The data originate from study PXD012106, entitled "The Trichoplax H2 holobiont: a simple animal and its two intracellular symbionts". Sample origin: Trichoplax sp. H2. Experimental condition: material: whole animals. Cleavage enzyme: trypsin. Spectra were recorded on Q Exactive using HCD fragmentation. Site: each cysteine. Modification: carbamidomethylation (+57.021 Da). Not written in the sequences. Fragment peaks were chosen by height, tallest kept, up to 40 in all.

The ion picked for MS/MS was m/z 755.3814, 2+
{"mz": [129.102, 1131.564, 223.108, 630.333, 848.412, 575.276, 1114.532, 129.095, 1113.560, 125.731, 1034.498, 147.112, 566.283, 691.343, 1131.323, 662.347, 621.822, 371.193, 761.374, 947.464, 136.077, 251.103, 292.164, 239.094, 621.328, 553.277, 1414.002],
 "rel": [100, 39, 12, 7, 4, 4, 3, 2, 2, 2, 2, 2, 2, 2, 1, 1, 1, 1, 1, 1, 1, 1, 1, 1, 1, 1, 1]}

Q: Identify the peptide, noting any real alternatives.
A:
- SYKPSVSSVNANEK	0.99

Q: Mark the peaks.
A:
129.102: y1-H2O
1131.564: y11
223.108: a2
630.333: y12^2
848.412: y8
575.276: y5
1114.532: y11-NH3
1113.560: y11-H2O
1034.498: y10
147.112: y1
566.283: y11^2
662.347: b6
621.822: y12-NH3^2
371.193: internal-PSVS
761.374: y7
947.464: y9
136.077: imm Y
251.103: b2
292.164: internal-YK
621.328: y12-H2O^2